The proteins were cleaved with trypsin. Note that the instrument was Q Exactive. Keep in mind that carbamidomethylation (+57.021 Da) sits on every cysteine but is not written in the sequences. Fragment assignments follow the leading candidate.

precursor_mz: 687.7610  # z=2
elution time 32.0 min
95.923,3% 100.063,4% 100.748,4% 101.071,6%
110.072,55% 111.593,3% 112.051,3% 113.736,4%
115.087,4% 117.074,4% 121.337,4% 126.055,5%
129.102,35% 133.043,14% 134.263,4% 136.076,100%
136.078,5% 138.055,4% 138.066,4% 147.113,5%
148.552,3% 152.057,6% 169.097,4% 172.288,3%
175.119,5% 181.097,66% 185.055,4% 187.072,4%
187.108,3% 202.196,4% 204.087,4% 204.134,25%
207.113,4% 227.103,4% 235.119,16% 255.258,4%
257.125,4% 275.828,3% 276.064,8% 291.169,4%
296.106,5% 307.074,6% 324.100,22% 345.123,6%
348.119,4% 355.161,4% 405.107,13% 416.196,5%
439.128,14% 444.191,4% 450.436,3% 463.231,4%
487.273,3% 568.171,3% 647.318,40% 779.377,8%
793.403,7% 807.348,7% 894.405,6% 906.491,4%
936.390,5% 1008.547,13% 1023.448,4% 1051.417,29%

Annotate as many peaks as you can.
147.113 (y1 +K), 204.134 (y2 +G), 463.231 (y4 +CV), 647.318 (y6 +PS), 807.348 (y7 +C), 936.390 (y8 +E), 1051.417 (y9 +D), 324.100 (b2 +YC), 439.128 (b3 +D), 568.171 (b4 +E), 129.102 (y1-H2O), 187.108 (y2-NH3), 296.106 (a2), 345.123 (internal-CPS), 405.107 (internal-CDE), 444.191 (internal-PSCV), 133.043 (C(cam) immonium), 136.076 (Y immonium)

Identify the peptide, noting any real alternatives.
YCDECPSCVGK [0.99]

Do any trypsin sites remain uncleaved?
Missed sites: 0.